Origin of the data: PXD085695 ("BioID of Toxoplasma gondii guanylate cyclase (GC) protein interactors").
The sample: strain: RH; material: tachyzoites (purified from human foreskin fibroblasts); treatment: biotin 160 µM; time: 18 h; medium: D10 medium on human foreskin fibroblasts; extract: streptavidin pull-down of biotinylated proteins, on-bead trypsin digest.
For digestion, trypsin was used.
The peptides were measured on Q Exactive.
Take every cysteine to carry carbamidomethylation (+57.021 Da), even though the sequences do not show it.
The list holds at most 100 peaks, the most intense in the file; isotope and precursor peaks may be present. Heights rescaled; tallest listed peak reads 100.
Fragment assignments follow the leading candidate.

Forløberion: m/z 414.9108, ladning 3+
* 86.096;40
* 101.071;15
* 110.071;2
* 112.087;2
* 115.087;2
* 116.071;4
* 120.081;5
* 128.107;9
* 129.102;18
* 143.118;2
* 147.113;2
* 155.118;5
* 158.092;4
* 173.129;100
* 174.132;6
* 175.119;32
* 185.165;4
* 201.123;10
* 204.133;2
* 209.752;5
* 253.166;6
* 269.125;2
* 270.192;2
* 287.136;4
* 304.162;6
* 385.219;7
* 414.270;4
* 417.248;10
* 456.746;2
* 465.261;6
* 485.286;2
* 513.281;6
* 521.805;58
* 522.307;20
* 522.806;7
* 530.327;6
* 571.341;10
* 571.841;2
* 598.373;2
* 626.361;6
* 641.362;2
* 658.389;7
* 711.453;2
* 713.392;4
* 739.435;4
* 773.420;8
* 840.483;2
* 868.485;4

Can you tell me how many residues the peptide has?
Residues: 10.

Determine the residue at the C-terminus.
R, that is, arginine.

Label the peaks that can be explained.
175.119 y1 +R, 304.162 y2 +E, 417.248 y3 +I, 530.327 y4 +L, 658.389 y5 +Q, 773.420 y6 +D, 465.261 y7(2+) +R, 521.805 y8(2+) +I, 571.341 y9(2+) +V, 201.123 b2 +TV, 713.392 b6, 158.092 y1-NH3, 287.136 y2-NH3, 641.362 y5-NH3, 456.746 y7-NH3(2+), 513.281 y8-NH3(2+), 173.129 a2, 270.192 internal-IR, 385.219 internal-IRD, 86.096 imm L/I, 101.071 imm Q, 112.087 imm R-NH3, 174.132 a2 M+1, 522.307 y8(2+) M+1, 522.806 y8(2+) M+2, 571.841 y9(2+) M+1

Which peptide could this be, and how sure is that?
{"TVIRDQLIER": 0.99}

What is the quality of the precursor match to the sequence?
Compared with the calculated m/z (414.9103), the error amounts to +1.1 ppm.

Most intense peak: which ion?
It is a2 at m/z 173.129: the first 2 residues (TV), charge 1+, minus CO.

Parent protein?
leucine--tRNA ligase (TGVEG_292080, V4ZJI5), residues 661 to 670 (other genes whose proteins hold it: 1).

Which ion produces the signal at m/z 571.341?
m/z 571.341, ion y9(2+), the last 9 residues (VIRDQLIER), charge 2+.